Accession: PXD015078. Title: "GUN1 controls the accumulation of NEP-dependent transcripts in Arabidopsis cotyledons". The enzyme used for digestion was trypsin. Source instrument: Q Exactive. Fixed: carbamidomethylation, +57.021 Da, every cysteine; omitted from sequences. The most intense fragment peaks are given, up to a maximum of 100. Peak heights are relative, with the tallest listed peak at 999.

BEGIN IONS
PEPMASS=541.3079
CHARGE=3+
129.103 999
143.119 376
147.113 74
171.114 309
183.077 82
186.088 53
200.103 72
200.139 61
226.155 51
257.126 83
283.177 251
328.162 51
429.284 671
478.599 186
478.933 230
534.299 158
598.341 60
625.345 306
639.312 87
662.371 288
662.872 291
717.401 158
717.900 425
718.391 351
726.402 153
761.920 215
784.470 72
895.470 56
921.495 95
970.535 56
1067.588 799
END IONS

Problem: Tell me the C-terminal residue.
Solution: Lysine, written K.

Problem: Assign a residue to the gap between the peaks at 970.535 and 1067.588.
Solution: Between the peaks lies a gap of 97.053, matching proline (P), for which the residue mass is 97.053.

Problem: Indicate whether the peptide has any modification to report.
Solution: No reportable modification.

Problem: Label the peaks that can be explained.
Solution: 147.113 = y1; 429.284 = y4; 784.470 = y8; 970.535 = y10; 1067.588 = y11; 534.299 = y11^2; 598.341 = y12^2; 662.371 = y14^2; 726.402 = y15^2; 761.920 = y16^2; 171.114 = b2; 895.470 = b10; 129.103 = y1-18; 625.345 = y13-17^2; 717.401 = y15-18^2; 717.900 = y15-17^2; 143.119 = a2; 186.088 = internal QG; 200.103 = internal AQ; 200.139 = internal AK; 226.155 = internal KP; 257.126 = internal AQG; 283.177 = internal KPG; 328.162 = internal AQGA; 662.872 = y14^2+i

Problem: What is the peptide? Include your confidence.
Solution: VAQGAKPGEGGQLPGKK, secure